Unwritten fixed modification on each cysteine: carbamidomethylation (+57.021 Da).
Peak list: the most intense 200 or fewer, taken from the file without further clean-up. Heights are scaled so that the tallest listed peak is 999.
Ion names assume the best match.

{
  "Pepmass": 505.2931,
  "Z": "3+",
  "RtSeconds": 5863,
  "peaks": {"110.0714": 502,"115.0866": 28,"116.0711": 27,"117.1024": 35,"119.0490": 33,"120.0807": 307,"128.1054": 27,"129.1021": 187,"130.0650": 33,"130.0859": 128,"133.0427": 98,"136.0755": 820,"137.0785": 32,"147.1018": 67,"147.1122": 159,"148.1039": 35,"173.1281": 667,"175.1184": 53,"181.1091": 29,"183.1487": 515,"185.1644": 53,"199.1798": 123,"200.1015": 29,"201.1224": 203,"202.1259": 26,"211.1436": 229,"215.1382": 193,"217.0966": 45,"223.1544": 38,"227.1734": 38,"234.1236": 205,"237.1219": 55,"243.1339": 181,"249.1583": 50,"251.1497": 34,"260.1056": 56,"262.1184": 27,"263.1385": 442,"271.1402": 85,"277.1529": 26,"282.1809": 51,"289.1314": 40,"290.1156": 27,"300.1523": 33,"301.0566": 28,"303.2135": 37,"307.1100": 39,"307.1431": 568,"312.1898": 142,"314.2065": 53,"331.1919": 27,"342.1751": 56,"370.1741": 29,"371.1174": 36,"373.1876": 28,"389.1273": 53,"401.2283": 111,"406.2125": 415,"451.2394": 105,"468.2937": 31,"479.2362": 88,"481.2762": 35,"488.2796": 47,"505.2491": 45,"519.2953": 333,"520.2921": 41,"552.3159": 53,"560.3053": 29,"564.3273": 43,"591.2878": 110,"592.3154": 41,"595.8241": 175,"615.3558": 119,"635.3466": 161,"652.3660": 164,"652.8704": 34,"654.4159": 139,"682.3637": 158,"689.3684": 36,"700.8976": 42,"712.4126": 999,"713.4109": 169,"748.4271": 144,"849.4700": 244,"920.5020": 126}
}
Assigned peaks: 110.0714 is immonium H; 120.0807 is immonium F; 183.1487 is a2; 211.1436 is b2; 215.1382 is y2; 271.1402 is internal AAQ; 282.1809 is internal PLA; 312.1898 is y3; 342.1751 is internal AAQA; 401.2283 is internal PFR; 468.2937 is y4; 481.2762 is internal PLAAQ; 552.3159 is internal PLAAQA; 560.3053 is y10 2+; 595.8241 is y11 2+; 615.3558 is y5; 652.3660 is y12 2+; 652.8704 is y12 2+ iso1; 700.8976 is y13 2+; 712.4126 is y6; 713.4109 is y6 iso1; 849.4700 is y7; 920.5020 is y8
Leading candidate: LPLAAQAHPFRPPV
Estimated confidence: 0.99
Lower-ranked matches: none close
Calculated monoisotopic mass: 1512.8565 Da
Precursor mass error: +0.6 ppm
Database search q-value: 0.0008
Precursor neutral mass: 1512.857 Da
Peptide ends: one end was not made by the enzyme
Order not fixed by the main ion series: A5-Q6, P13-V14

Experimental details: Digestion of the proteins employed trypsin. The mass spectrometer used for acquisition was Q Exactive Plus.